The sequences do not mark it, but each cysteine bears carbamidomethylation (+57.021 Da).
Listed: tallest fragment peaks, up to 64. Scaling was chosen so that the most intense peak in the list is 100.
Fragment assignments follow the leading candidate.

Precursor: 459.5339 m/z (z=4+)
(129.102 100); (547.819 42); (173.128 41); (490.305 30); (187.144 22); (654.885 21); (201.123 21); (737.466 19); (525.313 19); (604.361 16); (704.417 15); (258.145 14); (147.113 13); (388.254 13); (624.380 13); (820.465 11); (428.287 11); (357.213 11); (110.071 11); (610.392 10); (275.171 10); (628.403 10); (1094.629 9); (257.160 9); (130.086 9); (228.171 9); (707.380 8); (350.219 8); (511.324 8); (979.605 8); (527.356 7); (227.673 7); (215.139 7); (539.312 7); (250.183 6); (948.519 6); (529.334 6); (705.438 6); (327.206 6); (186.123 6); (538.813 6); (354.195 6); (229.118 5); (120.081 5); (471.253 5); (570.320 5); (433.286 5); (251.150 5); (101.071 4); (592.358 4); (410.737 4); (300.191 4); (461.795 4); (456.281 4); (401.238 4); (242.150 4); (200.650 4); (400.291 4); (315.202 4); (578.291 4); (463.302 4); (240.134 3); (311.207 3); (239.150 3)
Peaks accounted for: y1 = 147.11 | y2 = 275.17 | y3 = 388.25 | y4 = 525.31 | y5 = 624.38 | y6 = 737.47 | y7^2+ = 433.29 | y8^2+ = 461.80 | y9 = 979.61 | y9^2+ = 490.31 | y9^3+ = 327.21 | y10 = 1094.63 | y10^2+ = 547.82 | y11^2+ = 604.36 | y12^2+ = 654.89 | y13^2+ = 704.42 | b2 = 228.17 | b3 = 315.20 | b4 = 428.29 | b5 = 527.36 | b6 = 628.40 | y1-H2O = 129.10 | y1-NH3 = 130.09 | y2-H2O = 257.16 | y2-NH3 = 258.15 | y10-H2O^2+ = 538.81 | b6-H2O = 610.39 | a4 = 400.29 | internal SI-CO = 173.13 | internal GK = 186.12 | internal TL-CO = 187.14 | internal SI = 201.12 | internal TL = 215.14 | internal LD = 229.12 | internal LQ = 242.15 | internal HL = 251.15 | internal SIV = 300.19 | internal LVH = 350.22 | internal SIVT = 401.24 | internal LVHL = 463.30 | Q immonium = 101.07 | H immonium = 110.07 | y10-H2O^2+ M+1 = 539.31
Best hit: VKSIVTLDGGKLVHLQK [99%]
Modifications: none
Calculated monoisotopic mass: 1834.1040 Da
Explained intensity: 83%
Bond coverage: 15 of 16
Organism: Homo sapiens
Measured neutral mass: 1834.106 Da
Stretches of unproven order: V1-K2

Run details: The sample originates from Homo sapiens. The protease used was trypsin. Mass spectrometer: Q Exactive. Fragmentation method: HCD.